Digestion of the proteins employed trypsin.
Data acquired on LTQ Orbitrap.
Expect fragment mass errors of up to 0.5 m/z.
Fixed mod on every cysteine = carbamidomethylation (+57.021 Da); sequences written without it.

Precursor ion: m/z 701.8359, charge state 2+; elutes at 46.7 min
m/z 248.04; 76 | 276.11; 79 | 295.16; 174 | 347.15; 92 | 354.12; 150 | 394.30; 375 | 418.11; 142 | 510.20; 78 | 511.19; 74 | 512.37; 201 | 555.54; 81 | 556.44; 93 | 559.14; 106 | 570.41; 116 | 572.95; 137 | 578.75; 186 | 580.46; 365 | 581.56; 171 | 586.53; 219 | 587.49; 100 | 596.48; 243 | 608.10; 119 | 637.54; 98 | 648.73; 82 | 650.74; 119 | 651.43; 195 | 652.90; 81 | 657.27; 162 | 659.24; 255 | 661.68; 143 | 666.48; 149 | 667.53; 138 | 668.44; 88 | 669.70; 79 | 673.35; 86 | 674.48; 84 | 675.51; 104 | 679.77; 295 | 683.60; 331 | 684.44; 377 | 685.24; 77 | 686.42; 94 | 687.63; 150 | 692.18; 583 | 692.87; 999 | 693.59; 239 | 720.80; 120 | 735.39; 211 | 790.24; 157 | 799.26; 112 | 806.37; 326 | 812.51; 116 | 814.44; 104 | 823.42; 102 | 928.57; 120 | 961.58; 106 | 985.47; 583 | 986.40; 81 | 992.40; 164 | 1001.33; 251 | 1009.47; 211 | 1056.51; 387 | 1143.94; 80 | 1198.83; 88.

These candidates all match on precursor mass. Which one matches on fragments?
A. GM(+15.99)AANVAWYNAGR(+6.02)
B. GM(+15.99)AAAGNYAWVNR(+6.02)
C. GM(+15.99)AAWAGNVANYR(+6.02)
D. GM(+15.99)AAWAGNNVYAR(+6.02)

Option B. Matches among the b and y ions: 6 for A, 15 for B, 7 for C and 7 for D.

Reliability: high
Fragment matches:
m/z 295.16: y(2)+
m/z 394.30: y(3)+
m/z 580.46: y(4)+
m/z 651.43: y(5)+
m/z 814.44: y(6)+
m/z 928.57: y(7)+
m/z 985.47: y(8)+
m/z 1056.51: y(9)+
m/z 1198.83: y(11)+
m/z 673.35: y(12)++
m/z 276.11: b(3)+
m/z 347.15: b(4)+
m/z 418.11: b(5)+
m/z 823.42: b(9)+
m/z 1009.47: b(10)+
m/z 735.39: b(8)-NH3+
m/z 806.37: b(9)-NH3+
m/z 992.40: b(10)-NH3+
m/z 248.04: a(3)+
m/z 692.87: parent-H2O++
m/z 581.56: y(4)+ isotope
m/z 986.40: y(8)+ isotope